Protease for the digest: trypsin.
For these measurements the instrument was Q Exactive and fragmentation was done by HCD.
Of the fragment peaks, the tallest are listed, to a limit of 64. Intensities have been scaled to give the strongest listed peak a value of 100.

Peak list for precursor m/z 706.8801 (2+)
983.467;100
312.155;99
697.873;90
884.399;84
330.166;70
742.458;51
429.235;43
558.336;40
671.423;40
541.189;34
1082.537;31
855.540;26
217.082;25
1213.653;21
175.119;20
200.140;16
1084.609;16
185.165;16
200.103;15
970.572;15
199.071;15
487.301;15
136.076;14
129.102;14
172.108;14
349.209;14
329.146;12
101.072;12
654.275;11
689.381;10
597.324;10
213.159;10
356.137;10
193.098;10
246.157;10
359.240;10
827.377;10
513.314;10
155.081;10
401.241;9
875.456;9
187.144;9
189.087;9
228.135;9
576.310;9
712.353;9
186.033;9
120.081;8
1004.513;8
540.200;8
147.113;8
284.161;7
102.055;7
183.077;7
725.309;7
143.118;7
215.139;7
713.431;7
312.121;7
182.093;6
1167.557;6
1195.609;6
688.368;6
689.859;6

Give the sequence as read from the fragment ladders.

The precursor ion at m/z 706.8801 carries charge 2+, so its neutral mass is 1411.746 Da.

Starting from water plus a proton (19.018), the y series reads from the C-terminus:
y1 175.119: +156.101 = R
y2 246.157: +71.038 = A
y3 359.240: +113.083 = L/I
y4 487.301: +128.061 = Q
y5 558.336: +71.035 = A
y6 671.423: +113.087 = L/I
y7 742.458: +71.035 = A
y8 855.540: +113.082 = L/I
y9 970.572: +115.032 = D
y10 1084.609: +114.037 = N
y11 1213.653: +129.044 = E
MH+ exceeds the last y ion by 199.10, corresponding to a gap that fits A + Q (order open)

b series, N-terminal residue first, counted from a proton (1.007):
b2 200.103: +199.096 = a gap that fits A + Q (order open)
b3 329.146: +129.043 = E

Putting the steps together: [199.096 Da]ENDLALAQLAR. This is not a full sequence. Each L may be isoleucine.

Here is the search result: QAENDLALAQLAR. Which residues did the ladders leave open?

QA accounts for the 199.096 gap (calc. 199.096).
Peptide mass: 1411.742 Da (calculated).

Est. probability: 99%
Assigned peaks:
mz,ion
101.072,a1+
102.055,imm. E
172.108,a2+
175.119,y1+
182.093,b2-H2O+
183.077,b2-NH3+
200.103,b2+
246.157,y2+
312.121,b3-NH3+
329.146,b3+
359.240,y3+
487.301,y4+
540.200,b5-H2O+
541.189,b5-NH3+
558.336,y5+
654.275,b6-NH3+
671.423,y6+
697.873,parent-H2O++
725.309,b7-NH3+
742.458,y7+
855.540,y8+
970.572,y9+
1084.609,y10+
1213.653,y11+
Looks chimeric with: DTLVVGDDTFTTK, charge 2, m/z 706.35; its peaks: y1+ 147.113, b2+ 217.082, b3+ 330.166, y3+ 349.209, b4+ 429.235, y5+ 597.324, y6+ 712.353, y7+ 827.377, y8+ 884.399, y9+ 983.467, y10+ 1082.537